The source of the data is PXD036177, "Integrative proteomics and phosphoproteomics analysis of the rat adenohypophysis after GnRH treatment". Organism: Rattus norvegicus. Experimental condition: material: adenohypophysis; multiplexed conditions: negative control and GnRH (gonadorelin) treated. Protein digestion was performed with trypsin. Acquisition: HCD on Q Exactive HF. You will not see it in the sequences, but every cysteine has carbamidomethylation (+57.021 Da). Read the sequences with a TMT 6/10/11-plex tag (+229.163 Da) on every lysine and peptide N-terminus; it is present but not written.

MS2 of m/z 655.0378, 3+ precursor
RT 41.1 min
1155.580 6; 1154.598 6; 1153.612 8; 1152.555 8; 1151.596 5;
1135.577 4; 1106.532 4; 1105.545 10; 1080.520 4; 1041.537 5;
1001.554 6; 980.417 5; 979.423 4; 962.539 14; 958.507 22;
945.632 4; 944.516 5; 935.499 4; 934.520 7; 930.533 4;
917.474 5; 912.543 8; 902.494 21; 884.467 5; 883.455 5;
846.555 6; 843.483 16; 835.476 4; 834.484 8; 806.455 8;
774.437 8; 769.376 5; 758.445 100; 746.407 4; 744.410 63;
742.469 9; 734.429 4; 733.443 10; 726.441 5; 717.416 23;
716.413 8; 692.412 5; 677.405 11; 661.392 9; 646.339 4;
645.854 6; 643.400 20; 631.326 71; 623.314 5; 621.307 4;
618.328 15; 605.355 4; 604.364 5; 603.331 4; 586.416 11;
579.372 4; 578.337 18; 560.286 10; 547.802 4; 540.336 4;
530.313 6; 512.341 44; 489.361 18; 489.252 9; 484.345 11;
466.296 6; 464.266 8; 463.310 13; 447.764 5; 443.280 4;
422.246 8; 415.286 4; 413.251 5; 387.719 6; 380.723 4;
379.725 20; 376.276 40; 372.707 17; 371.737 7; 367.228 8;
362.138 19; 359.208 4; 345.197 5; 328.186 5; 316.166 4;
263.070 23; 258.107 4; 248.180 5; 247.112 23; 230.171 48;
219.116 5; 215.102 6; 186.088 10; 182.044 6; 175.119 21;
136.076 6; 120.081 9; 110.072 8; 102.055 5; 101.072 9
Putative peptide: FSPGVGQVGATDEIK - 99%
Modified residues: only the fixed ones
Error: +4.5 ppm
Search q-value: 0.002
Measured neutral mass: 1962.092 Da
Order taken from the database: F1-S2, P3-V5, G9-A10, D12-E13
Ion assignments:
230.171,tag ion
376.276,y1
717.416,b5
902.494,b7
489.361,y2
962.539,y7
733.443,y4
120.081,imm F
101.072,imm Q
834.484,y5
716.413,y4-NH3
464.266,b2
774.437,b6
1001.554,b8
102.055,imm E
944.516,y7-H2O